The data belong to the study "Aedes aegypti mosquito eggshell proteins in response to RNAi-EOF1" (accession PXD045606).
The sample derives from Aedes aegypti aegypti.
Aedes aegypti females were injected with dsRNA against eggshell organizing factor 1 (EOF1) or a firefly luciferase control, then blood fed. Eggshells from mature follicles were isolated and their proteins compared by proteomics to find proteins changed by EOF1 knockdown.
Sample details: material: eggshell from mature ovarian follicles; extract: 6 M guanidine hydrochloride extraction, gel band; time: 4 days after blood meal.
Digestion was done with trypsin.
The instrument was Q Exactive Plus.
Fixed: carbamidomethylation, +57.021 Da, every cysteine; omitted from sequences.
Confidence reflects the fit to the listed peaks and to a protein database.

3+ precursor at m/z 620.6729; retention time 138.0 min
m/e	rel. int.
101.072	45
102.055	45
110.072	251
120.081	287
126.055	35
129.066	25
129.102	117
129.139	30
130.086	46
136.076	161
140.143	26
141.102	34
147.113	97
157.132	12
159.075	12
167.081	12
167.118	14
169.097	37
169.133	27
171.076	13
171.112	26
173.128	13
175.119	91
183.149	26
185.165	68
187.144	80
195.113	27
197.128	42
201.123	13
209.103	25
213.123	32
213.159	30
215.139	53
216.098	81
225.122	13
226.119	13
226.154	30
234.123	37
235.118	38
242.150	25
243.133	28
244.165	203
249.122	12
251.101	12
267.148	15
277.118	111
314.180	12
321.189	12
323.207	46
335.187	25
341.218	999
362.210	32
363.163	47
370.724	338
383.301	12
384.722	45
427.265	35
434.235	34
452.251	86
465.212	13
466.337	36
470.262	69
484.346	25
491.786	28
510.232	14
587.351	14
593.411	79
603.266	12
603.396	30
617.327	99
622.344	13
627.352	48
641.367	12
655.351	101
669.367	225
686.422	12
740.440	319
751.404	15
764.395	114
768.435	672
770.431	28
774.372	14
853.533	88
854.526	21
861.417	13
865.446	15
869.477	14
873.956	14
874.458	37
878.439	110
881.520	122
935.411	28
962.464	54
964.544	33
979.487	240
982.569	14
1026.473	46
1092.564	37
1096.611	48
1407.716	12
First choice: IGIRDNVITNFFEPPK
Confidence: high, 99%
Other candidates: none found
Mods: none
Molecular formula: C86H134N22O24
Theoretical neutral mass: 1858.9941 Da
Precursor error: +1.5 ppm
Backbone bonds with an ion: 12 of 15
Protein: AAEL000344-PA (AaeL_AAEL000344, A0A1S4EVK5)
Protein positions: 81-96
Organism: Aedes aegypti
Measured neutral mass: 1858.997 Da
Order not fixed by the main ion series: I3-N6
Peak labels:
341.218 y3+
768.435 b7+
740.440 a7+
120.081 imm F
979.487 y8+
669.367 b6+
244.165 y2+
881.520 b8+
129.102 y1-H2O+
764.395 y6+
277.118 internal FE
878.439 y7+
617.327 y5+
147.113 y1+
452.251 y4-H2O+
216.098 internal TN
187.144 internal IT-CO
470.262 y4+
185.165 internal VI-CO
962.464 y8-NH3+
215.139 internal IT
1096.611 b10+
363.163 internal TNF
323.207 y3-H2O+
130.086 y1-NH3+
384.722 b7++
102.055 imm E
197.128 internal IT-H2O
1092.564 y9+
964.544 b9-H2O+
213.159 internal VI
226.154 y2-H2O+
491.786 b9++
195.113 internal PP
171.112 b2+
335.187 b6++
751.404 b7-NH3+
865.446 y15-NH3++
510.232 internal TNFF
873.956 y15++
982.569 b9+
167.118 internal PP-CO
622.344 b11++
861.417 y7-NH3+
641.367 a6+
249.122 internal FE-CO